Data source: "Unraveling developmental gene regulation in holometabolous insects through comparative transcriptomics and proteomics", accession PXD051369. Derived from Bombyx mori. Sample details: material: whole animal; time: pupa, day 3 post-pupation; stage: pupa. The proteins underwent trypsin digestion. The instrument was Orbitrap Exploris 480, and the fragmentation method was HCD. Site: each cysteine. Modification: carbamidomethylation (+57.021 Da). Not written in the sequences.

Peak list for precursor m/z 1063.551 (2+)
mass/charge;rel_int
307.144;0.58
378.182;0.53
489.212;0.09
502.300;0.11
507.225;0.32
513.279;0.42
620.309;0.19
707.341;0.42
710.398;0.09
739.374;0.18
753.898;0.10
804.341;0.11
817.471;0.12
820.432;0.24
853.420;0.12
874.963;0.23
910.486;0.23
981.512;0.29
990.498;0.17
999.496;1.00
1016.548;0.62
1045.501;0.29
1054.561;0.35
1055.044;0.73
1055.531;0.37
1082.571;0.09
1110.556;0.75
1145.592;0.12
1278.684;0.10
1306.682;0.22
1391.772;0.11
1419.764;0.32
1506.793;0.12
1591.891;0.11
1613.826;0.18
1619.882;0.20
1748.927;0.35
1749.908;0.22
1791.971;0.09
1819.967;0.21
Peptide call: IRNEPENKEPVLSLEACK
Probability correct: 0.99
Cleavages seen: 12 of 17
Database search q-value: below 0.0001
Neutral mass: 2125.087 Da
Residues whose order the peaks leave open: I1-E4, P5-E6, P10-V11
Annotation: y2 (307.144), y3 (378.182), y4-H2O (489.212), y4 (507.225), b4 (513.279), y5 (620.309), y6 (707.341), b6 (739.374), b13++ (753.898), y7 (820.432), b7 (853.420), b15++ (874.963), b16++ (910.486), b8 (981.512), b17++ (990.498), y9 (1016.548), prec-NH3++ (1055.044), b9 (1110.556), y10 (1145.592), a11 (1278.684), b11 (1306.682), a12 (1391.772), b12 (1419.764), b13 (1506.793), a14 (1591.891), y14 (1613.826), b14 (1619.882), b15 (1748.927), a16 (1791.971), b16 (1819.967)